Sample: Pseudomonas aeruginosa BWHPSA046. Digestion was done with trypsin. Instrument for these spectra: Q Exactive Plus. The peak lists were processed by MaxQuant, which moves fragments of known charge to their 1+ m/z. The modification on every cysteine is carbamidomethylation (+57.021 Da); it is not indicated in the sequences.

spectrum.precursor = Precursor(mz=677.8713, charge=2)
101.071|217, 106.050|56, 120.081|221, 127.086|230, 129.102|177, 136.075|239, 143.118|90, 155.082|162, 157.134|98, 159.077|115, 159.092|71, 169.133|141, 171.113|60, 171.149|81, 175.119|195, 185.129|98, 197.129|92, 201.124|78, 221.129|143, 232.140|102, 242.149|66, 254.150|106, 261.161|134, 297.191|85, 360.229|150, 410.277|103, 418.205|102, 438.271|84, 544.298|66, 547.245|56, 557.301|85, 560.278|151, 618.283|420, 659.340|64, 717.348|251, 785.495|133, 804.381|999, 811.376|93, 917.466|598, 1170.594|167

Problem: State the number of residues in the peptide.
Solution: 14 residues.

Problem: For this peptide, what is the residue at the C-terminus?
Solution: Residue: arginine (R).

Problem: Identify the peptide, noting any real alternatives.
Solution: {"LAGPVLSVAEGEGR": 0.99}

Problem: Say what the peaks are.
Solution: y8 at 804.381, y9 at 917.466, y6 at 618.283, y7 at 717.348, internal-GP-CO at 127.086, y1 at 175.119, y12 at 1170.594, internal-GP at 155.082, internal-PV-CO at 169.133, internal-GPV at 254.150, a5 at 410.277, y4 at 418.205, y2 at 232.140, a2 at 157.134, b2 at 185.129, internal-PV at 197.129, internal-VA-CO at 143.118, y11++ at 557.301, b5 at 438.271, internal-LS at 201.124, b3 at 242.149, internal-VA at 171.113, y5 at 547.245

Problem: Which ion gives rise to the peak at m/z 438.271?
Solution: The ion b5 gives the peak at m/z 438.271; it corresponds to the first 5 residues (LAGPV), charge 1+.

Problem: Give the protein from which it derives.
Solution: Class I SAM-dependent methyltransferase (DT376_30240, A0A0D7MTI9), residues 28 to 41 (not unique: other genes encoding it, 5).

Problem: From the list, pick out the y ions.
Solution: y1, y2, y4, y5, y6, y7, y8, y9, y11 and y12.

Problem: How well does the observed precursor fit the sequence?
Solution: We calculate m/z 677.8699, so the error is +2.1 ppm.